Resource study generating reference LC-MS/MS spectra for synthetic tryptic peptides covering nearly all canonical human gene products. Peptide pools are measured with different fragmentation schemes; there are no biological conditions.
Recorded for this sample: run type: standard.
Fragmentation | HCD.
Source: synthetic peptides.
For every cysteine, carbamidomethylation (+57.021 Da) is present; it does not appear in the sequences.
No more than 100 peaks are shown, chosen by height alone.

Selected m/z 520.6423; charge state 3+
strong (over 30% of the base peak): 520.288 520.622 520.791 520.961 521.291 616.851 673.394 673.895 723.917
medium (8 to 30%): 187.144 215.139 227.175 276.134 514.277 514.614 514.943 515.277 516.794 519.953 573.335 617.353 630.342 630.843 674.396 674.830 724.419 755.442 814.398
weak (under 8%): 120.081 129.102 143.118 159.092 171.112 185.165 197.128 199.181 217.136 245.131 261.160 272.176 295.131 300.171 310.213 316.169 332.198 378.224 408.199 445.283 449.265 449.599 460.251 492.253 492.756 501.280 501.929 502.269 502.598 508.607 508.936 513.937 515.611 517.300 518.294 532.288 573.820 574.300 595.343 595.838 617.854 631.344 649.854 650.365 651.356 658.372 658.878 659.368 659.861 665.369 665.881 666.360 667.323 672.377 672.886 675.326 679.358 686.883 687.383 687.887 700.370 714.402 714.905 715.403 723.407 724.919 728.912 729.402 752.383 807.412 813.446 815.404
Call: ITISILSIRTTEGR (confidence 0.99)
Share of listed intensity explained: 36%; Bonds covered: 6 of 13; Order not fixed by the main ion series: S7-R14
Assigned peaks: 460.251 = y8++, 516.794 = y9++, 573.335 = y10++, 616.851 = y11++, 673.394 = y12++, 449.265 = y12+++, 723.917 = y13++, 215.139 = b2+, 714.905 = y13-H2O++, 197.128 = b2-H2O+, 310.213 = b3-H2O+, 187.144 = a2+, 199.181 = internal IL-CO, 227.175 = internal IL, 449.599 = y12+++ isotope, 517.300 = y9++ isotope, 617.353 = y11++ isotope, 617.854 = y11++ 2nd isotope, 673.895 = y12++ isotope, 674.396 = y12++ 2nd isotope, 715.403 = y13-H2O++ isotope, 724.419 = y13++ isotope, 724.919 = y13++ 2nd isotope